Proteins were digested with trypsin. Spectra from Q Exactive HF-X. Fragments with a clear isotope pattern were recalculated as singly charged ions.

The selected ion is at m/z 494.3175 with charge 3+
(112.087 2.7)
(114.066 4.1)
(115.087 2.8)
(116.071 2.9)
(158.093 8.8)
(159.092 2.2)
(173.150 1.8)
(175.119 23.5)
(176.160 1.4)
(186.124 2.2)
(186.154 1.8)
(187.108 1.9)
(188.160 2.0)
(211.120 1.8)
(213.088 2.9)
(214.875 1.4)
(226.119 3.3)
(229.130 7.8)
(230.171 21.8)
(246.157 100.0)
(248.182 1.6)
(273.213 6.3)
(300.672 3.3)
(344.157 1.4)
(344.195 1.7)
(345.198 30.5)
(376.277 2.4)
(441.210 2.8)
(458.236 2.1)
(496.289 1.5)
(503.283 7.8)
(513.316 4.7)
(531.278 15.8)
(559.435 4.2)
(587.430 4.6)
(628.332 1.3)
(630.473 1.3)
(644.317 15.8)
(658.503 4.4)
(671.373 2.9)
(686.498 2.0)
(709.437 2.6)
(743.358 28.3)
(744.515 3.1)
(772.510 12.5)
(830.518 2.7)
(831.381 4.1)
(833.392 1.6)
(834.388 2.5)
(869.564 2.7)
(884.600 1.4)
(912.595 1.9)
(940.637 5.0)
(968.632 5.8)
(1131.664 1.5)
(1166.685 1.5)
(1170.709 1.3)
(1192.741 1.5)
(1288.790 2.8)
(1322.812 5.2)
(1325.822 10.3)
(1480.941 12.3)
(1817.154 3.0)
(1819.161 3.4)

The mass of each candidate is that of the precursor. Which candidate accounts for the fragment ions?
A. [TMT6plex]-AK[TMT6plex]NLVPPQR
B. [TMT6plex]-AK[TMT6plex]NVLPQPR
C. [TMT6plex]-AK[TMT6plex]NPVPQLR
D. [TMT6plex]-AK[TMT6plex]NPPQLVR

C: [TMT6plex]-AK[TMT6plex]NPVPQLR. Matched b and y ion counts: 3 for A, 3 for B, 6 for C and 4 for D.

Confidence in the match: fairly confident, 95%
Fragment ions: 175.119 y(1), 513.316 y(4), 709.437 y(6), 772.510 b(3), 869.564 b(4), 968.632 b(5), 158.093 y(1)-NH3, 496.289 y(4)-NH3, 273.213 a(1), 630.473 a(2), 744.515 a(3), 940.637 a(5), 1480.941 p, 112.087 immonium R-NH3, 230.171 tag ion